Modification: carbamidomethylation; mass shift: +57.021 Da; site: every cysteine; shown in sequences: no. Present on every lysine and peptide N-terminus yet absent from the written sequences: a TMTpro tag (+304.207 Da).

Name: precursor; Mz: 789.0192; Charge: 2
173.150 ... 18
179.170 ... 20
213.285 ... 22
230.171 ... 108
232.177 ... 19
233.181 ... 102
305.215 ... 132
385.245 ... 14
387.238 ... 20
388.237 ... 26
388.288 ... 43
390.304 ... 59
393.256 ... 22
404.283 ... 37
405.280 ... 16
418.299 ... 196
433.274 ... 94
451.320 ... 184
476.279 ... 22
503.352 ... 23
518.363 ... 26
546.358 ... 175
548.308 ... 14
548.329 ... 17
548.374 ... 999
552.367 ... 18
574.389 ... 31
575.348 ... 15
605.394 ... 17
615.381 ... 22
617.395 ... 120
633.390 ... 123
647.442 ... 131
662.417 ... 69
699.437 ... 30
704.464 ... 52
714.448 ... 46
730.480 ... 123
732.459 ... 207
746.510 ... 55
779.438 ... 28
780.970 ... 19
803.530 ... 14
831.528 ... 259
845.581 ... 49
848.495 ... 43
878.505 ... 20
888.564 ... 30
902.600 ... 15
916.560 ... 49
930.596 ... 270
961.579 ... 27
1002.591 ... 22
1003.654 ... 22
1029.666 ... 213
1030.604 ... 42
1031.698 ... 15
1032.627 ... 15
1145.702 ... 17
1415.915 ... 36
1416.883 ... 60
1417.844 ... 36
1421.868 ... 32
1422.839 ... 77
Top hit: LQSVVVVPK
Conf.: 99%
Runners-up: nothing close
Precursor mass error: +1.9 ppm; Backbone bonds with an ion: 8 of 8; Neutral mass: 1576.024 Da; Order taken from the database: none
Fragment annotation:
548.374 → y(2)
930.596 → b(6)
831.528 → b(5)
1029.666 → b(7)
732.459 → b(4)
418.299 → b(1)
451.320 → y(1)
546.358 → b(2)
305.215 → whole tag
647.442 → y(3)
633.390 → b(3)
390.304 → a(1)
746.510 → y(4)
704.464 → a(4)
845.581 → y(5)
714.448 → b(4)-H2O
518.363 → a(2)
615.381 → b(3)-H2O
605.394 → a(3)
902.600 → a(6)
385.245 → int. SVVV
803.530 → a(5)
Another precursor seems to contribute: QLALWNPK, charge 2, m/z 789.49; its peaks: b(3) 617.395, y(3) 662.417, b(4) 730.480, y(4) 848.495, b(5) 916.560, y(5) 961.579, b(6) 1030.604, y(7) 1145.702

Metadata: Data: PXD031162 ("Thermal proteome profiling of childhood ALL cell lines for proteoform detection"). Biological source: Homo sapiens. Thermal proteome profiling of 20 childhood B cell precursor acute lymphoblastic leukemia cell lines was used to detect functional proteoform groups from peptide melting curves and to link proteoform thermal stability to drug sensitivity. Each TMTpro 16-plex set combines eight heating temperatures (41–63 °C) of two cell lines and was deeply fractionated by HiRIEF before LC-MS/MS. Cells heated 3 min at 8 temperatures (41–63 °C), freeze-thaw lysis, soluble fraction digested with Lys-C/trypsin, TMTpro 16-plex labeled (two cell lines per set), HiRIEF fractionation (pI 3-10), nanoLC C18 on Q Exactive HF, DDA top5 HCD. Sample conditions: material: cells; health: childhood B cell precursor acute lymphoblastic leukemia; extract: soluble protein after heat treatment; fraction: 57. Digestion was done with trypsin. Spectra from Q Exactive HF, fragmentation method HCD.